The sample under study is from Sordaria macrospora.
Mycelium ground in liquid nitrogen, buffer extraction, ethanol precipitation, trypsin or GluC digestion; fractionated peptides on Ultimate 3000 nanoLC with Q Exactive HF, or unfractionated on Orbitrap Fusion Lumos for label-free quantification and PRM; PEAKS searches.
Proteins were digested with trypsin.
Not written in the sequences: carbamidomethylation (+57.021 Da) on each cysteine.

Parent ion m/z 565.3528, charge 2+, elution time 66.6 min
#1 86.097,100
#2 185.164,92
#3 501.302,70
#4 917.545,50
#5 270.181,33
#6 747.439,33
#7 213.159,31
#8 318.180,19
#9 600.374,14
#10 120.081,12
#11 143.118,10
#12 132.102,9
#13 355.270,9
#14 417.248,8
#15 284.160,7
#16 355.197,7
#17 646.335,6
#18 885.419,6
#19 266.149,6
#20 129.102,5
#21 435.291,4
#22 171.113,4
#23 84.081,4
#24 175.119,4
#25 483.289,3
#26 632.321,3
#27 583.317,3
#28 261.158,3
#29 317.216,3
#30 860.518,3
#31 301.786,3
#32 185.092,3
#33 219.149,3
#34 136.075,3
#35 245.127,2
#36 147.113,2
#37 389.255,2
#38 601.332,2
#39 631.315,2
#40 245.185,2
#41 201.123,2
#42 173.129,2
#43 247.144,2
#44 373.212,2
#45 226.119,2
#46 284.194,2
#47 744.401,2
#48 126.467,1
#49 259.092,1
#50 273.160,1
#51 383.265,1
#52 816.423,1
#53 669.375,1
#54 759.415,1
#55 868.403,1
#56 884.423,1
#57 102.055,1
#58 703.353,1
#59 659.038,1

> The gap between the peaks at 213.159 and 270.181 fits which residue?
They sit 57.022 apart, and that matches glycine (G) (residue mass 57.021).

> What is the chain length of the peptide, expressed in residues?
The peptide is 11 residues long.

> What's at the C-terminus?
Lysine (K)

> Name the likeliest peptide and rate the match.
VIGIFVPSVAK
Certainty: confident, 99%
Alternatives: none

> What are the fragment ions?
[(84.081, "immonium K-NH3"), (86.097, "immonium L/I"), (120.081, "immonium F"), (129.102, "y1-H2O"), (143.118, "internal IG-CO"), (147.113, "y1"), (171.113, "internal IG"), (185.092, "internal PS"), (185.164, "a2"), (201.123, "y2-NH3"), (213.159, "b2"), (219.149, "internal FV-CO"), (247.144, "internal FV"), (261.158, "internal IF"), (266.149, "internal VPS-H2O"), (270.181, "b3"), (284.160, "internal VPS"), (317.216, "y3"), (318.180, "internal GIF"), (355.197, "internal PSVA"), (355.270, "a4"), (383.265, "b4"), (417.248, "internal GIFV"), (483.289, "y5-H2O"), (501.302, "y5"), (600.374, "y6"), (747.439, "y7"), (860.518, "y8"), (917.545, "y9")]

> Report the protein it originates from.
GST N-terminal domain-containing protein (SMACR_00542, A0A8S9A122), residues 127 to 137.

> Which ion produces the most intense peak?
Peak m/z 86.097 -> immonium L/I: the immonium ion of leucine or isoleucine.